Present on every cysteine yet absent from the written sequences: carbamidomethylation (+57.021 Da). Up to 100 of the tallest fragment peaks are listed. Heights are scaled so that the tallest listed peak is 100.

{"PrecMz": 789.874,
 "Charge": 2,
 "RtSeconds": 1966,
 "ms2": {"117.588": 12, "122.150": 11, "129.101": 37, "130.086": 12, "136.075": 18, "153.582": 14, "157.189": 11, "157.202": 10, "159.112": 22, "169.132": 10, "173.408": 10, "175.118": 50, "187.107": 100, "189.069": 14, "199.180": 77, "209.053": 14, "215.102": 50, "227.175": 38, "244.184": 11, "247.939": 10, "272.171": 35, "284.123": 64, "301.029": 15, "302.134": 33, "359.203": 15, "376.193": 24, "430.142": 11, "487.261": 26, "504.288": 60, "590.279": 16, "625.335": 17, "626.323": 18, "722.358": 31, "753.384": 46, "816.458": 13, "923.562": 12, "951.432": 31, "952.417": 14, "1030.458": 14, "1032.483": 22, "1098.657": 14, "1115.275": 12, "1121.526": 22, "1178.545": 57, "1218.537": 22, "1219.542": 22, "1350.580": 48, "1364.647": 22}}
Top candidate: DVSVGGINDW(diox)KNSR (90%)
Mods: dioxidation on W10; Elemental formula: C65H103N21O25; Intensity explained: 45%; Cleavages seen: 9 of 13; From protein: Putative octaheme cytochrome c (NITMOv2_1281, A0A0K2GA08); Position in protein: 76-89; Species: Nitrospira moscoviensis; Stretches of unproven order: D1-V2, G6-I7, N8-D9, N12-S13
Interpreted peaks: y1 (175.118), y3 (376.193), y4 (504.288), y5 (722.358), y7 (951.432), y9 (1121.526), y10 (1178.545), y12 (1364.647), b2 (215.102), b3 (302.134), y4-NH3 (487.261), b3-H2O (284.123), a2 (187.107)

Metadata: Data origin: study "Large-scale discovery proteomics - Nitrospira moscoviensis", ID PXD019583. The biological material was derived from Nitrospira moscoviensis. Recorded for this sample: run type: fraction series; strain: M-1; genome: NZ_CP011801.1; material: cells; medium: NOB mineral salts medium with nitrite; setting: membrane bioreactor, steady state; extract: soluble protein fraction, high pH reversed-phase fractionated; fraction: high pH fraction 3. The enzyme used for digestion was trypsin. Run on Q Exactive.